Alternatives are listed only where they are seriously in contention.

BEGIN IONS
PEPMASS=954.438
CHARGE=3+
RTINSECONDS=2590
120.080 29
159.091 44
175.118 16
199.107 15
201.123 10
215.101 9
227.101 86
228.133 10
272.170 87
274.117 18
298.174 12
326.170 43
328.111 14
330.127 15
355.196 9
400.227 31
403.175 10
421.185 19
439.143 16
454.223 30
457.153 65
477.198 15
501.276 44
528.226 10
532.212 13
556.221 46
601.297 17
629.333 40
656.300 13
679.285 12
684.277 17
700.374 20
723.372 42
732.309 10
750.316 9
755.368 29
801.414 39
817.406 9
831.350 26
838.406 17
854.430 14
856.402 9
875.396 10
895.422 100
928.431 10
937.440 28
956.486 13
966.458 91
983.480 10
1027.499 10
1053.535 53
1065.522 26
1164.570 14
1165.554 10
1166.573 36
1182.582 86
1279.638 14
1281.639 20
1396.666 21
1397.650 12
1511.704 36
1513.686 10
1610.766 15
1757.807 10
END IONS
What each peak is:
175.118: y1 +R
272.170: y2 +P
400.227: y3 +Q
501.276: y4 +T
629.333: y5 +Q
700.374: y6 +A
801.414: y7 +T
1053.535: y9 +VH(ox)
1182.582: y10 +E
1281.639: y11 +V
1396.666: y12 +D
1511.704: y13 +D
1610.766: y14 +V
328.111: b3 +DDP
457.153: b4 +E
556.221: b5 +V
684.277: b6 +Q
831.350: b7 +F
937.440: y8-NH3
1164.570: y10-H2O
1165.554: y10-NH3
439.143: b4-H2O
528.226: a5
199.107: internal PE-CO
215.101: internal VD
227.101: internal PE
228.133: internal VQ
274.117: internal SW
326.170: internal PEV
330.127: internal VDD
403.175: internal FSW-H2O
421.185: internal FSW
454.223: internal PEVQ
477.198: internal FVDD
601.297: internal PEVQF
120.080: imm. F
159.091: imm. W
Peptide call: DDPEVQFSWFVDDVEVH(ox)TAQTQPR [fair]

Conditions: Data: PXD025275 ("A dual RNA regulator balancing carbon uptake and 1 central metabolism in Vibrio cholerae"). Sample species: Vibrio cholerae O1 biovar El Tor str. N16961. Digestion protease: trypsin. Acquisition: HCD on Q Exactive Plus.